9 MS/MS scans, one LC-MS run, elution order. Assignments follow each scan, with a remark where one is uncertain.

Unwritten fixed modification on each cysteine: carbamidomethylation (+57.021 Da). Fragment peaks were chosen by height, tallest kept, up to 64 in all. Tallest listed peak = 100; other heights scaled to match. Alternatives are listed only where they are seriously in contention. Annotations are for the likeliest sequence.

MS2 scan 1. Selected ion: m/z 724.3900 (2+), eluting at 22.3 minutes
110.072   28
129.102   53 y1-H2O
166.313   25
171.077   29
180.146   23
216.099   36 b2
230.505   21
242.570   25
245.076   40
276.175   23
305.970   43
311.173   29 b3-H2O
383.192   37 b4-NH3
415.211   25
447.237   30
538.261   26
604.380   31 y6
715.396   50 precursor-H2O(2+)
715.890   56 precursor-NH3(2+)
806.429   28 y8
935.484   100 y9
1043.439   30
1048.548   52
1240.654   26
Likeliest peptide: QSLAIESDGKKGSK - 90%
PTMs: none; Explained intensity: 49%; Residues whose order the peaks leave open: Q1-S2, L3-I5, S7-D8, G9-K14

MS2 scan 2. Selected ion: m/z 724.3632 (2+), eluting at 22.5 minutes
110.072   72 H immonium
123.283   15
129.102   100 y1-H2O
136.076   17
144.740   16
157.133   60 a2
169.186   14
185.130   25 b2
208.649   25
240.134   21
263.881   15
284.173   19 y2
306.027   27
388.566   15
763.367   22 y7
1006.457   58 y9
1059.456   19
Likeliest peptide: ALEKNESSFASHK - 90%
PTMs: none; Explained intensity: 66%; Residues whose order the peaks leave open: A1-L2, E3-K4, N5-E6, S7-S11, H12-K13

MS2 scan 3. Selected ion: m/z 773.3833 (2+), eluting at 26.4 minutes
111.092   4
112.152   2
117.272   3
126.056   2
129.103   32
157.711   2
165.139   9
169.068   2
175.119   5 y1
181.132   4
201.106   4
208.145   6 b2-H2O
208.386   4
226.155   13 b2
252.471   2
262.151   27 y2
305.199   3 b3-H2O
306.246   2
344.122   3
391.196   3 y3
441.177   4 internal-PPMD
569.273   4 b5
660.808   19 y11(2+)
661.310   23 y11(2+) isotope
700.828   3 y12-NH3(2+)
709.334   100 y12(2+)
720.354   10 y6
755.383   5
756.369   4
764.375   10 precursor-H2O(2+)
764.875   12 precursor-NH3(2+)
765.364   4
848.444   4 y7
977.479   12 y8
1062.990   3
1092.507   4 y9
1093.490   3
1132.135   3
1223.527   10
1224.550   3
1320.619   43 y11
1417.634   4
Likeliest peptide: KPPMDEKSLEESR - 99%
PTMs: none; Explained intensity: 73%; Residues whose order the peaks leave open: P3-M4, S8-E10

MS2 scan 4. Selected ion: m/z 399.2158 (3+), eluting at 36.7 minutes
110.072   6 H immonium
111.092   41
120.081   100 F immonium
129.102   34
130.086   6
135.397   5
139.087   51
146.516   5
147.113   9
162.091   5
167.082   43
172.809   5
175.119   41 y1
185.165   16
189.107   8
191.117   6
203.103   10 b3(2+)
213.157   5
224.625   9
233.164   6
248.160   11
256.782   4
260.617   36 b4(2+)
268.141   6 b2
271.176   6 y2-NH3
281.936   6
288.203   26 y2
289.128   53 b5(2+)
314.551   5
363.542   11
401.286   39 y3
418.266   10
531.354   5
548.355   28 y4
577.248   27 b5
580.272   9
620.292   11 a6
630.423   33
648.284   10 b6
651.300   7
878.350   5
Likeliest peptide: [Gln->pyro-Glu]-QRHDGAFLIR - 99%
PTMs: cyclisation to pyroglutamate on the N-terminus; Explained intensity: 53%; Residues whose order the peaks leave open: Q1-R2

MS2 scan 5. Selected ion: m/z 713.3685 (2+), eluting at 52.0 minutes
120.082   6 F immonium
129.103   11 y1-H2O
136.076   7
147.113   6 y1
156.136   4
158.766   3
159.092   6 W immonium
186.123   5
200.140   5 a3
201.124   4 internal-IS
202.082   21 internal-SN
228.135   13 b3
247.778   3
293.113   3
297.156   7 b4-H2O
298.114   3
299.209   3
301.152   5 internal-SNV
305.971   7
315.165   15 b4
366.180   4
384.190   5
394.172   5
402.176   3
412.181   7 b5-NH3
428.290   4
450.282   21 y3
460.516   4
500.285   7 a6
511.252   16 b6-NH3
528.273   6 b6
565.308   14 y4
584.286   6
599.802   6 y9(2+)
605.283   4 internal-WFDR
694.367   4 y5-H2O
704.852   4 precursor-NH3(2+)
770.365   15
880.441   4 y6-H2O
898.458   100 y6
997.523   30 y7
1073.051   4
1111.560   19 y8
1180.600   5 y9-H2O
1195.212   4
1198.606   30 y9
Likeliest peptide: GGISNVWFDRFK - 99%
PTMs: none; Explained intensity: 80%; Residues whose order the peaks leave open: G1-I3, W7-F8, R10-F11

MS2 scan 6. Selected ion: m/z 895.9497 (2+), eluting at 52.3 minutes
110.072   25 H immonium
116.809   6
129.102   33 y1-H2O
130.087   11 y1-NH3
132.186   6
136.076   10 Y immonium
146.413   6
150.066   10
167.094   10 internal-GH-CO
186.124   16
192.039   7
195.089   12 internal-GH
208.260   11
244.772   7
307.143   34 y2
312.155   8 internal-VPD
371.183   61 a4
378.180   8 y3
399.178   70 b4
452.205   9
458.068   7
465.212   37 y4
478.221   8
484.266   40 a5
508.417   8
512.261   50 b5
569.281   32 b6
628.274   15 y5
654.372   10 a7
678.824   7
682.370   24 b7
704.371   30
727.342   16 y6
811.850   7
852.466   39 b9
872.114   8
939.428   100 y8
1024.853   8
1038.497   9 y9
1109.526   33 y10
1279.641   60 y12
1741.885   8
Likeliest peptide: GFGHIGIAVPDVYSACK - 99%
PTMs: only the fixed ones; Explained intensity: 81%; Residues whose order the peaks leave open: G1-H4, P10-D11, C16-K17

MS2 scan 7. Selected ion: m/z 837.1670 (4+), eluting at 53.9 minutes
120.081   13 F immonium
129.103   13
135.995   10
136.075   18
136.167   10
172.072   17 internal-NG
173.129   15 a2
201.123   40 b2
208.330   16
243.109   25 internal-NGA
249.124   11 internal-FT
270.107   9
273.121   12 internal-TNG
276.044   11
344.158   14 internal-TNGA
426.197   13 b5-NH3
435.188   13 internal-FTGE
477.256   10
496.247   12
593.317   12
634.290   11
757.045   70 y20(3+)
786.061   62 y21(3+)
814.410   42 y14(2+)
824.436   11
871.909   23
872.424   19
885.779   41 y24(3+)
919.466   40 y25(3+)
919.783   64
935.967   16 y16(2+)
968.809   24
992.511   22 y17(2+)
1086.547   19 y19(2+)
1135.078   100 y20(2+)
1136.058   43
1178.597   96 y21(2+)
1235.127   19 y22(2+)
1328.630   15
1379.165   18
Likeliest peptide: VTNGAFTGEISPGMIKDCGATWVVLGHSERR - 90%
PTMs: only the fixed ones; Explained intensity: 67%; Residues whose order the peaks leave open: V1-T2, N3-F6, G8-E9, G13-M14, K16-D17, C18-R31

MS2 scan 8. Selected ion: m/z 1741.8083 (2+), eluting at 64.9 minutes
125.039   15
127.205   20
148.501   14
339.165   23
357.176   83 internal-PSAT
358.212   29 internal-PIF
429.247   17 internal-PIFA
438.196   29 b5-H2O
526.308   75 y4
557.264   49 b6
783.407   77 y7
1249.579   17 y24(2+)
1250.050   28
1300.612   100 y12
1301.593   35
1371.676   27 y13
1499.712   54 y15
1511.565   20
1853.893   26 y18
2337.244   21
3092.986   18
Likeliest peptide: [Acetyl]-SAPSATPIFAPGENCSPAWGAAPAAYDAADTHLR - 60%

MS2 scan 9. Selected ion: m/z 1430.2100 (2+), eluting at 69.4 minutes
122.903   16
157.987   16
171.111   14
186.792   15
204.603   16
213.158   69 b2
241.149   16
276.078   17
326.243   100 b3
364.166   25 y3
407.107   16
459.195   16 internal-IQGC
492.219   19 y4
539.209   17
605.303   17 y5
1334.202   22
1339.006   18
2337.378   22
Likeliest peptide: VILITPTPLCETAWEEQCIIQGCK - 60%

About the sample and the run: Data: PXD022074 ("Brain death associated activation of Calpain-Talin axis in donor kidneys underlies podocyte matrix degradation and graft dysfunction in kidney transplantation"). The biological material was derived from Homo sapiens. Conditions of this sample: run type: fraction series; material: kidney cortex biopsy, pooled; fraction: gel slice 19. The proteins were cleaved with trypsin. Note that the instrument was Q Exactive HF.